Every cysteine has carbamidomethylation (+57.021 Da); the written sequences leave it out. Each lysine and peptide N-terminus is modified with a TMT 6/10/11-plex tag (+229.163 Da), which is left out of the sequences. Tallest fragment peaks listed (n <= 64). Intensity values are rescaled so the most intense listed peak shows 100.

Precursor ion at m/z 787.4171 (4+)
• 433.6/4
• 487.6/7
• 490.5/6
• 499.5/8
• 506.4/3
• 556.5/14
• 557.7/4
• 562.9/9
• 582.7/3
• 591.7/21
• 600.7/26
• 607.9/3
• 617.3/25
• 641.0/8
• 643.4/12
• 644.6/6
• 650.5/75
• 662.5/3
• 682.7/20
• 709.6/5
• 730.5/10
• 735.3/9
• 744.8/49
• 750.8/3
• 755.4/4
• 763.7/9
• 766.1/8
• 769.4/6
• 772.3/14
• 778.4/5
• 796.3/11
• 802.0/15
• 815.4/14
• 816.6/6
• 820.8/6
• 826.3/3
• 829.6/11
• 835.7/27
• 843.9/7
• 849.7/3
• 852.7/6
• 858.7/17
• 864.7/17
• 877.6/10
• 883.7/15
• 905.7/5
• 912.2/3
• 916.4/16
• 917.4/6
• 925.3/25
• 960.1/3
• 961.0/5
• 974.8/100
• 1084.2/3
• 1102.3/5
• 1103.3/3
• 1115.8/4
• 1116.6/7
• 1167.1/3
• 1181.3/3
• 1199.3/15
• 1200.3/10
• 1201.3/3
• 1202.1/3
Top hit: REESLEKEPEYVPWTATSGPGGIR
Certainty: 99%
Not ruled out: none found
Precursor error: -1.8 ppm; Share of listed intensity explained: 45%; Cleavages seen: 10 of 23; Organism: Homo sapiens
Peak annotations:
• 433.6/4 (n/a)
• 487.6/7 (n/a)
• 490.5/6 (n/a)
• 499.5/8 (n/a)
• 506.4/3 (n/a)
• 556.5/14 (y6)
• 557.7/4 (n/a)
• 562.9/9 (n/a)
• 582.7/3 (n/a)
• 591.7/21 (n/a)
• 600.7/26 (y12++)
• 607.9/3 (n/a)
• 617.3/25 (n/a)
• 641.0/8 (n/a)
• 643.4/12 (y7)
• 644.6/6 (y7 iso1)
• 650.5/75 (n/a)
• 662.5/3 (n/a)
• 682.7/20 (b13+++)
• 709.6/5 (n/a)
• 730.5/10 (b8++)
• 735.3/9 (n/a)
• 744.8/49 (b14+++)
• 750.8/3 (n/a)
• 755.4/4 (n/a)
• 763.7/9 (n/a)
• 766.1/8 (n/a)
• 769.4/6 (n/a)
• 772.3/14 (n/a)
• 778.4/5 (n/a)
• 796.3/11 (n/a)
• 802.0/15 (b16+++)
• 815.4/14 (y9)
• 816.6/6 (n/a)
• 820.8/6 (n/a)
• 826.3/3 (n/a)
• 829.6/11 (n/a)
• 835.7/27 (n/a)
• 843.9/7 (n/a)
• 849.7/3 (n/a)
• 852.7/6 (n/a)
• 858.7/17 (n/a)
• 864.7/17 (b18+++)
• 877.6/10 (n/a)
• 883.7/15 (b19+++)
• 905.7/5 (n/a)
• 912.2/3 (n/a)
• 916.4/16 (y10)
• 917.4/6 (y10 iso1)
• 925.3/25 (b11++)
• 960.1/3 (n/a)
• 961.0/5 (n/a)
• 974.8/100 (b12++)
• 1084.2/3 (n/a)
• 1102.3/5 (n/a)
• 1103.3/3 (n/a)
• 1115.8/4 (n/a)
• 1116.6/7 (n/a)
• 1167.1/3 (n/a)
• 1181.3/3 (n/a)
• 1199.3/15 (n/a)
• 1200.3/10 (n/a)
• 1201.3/3 (n/a)
• 1202.1/3 (b16++)

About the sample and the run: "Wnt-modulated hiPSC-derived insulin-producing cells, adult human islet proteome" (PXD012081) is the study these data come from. The biological source of the sample is Homo sapiens. Sample conditions: run type: fraction series; material: hiPSC-derived pancreatic endocrine cells and adult pancreatic islets (mixed in TMT pool); extract: basic pH reversed-phase peptide fraction. The digesting enzyme was trypsin. Spectra were recorded on Orbitrap Fusion using CID fragmentation. Fragments were measured at unit resolution, so match them within 0.5 m/z.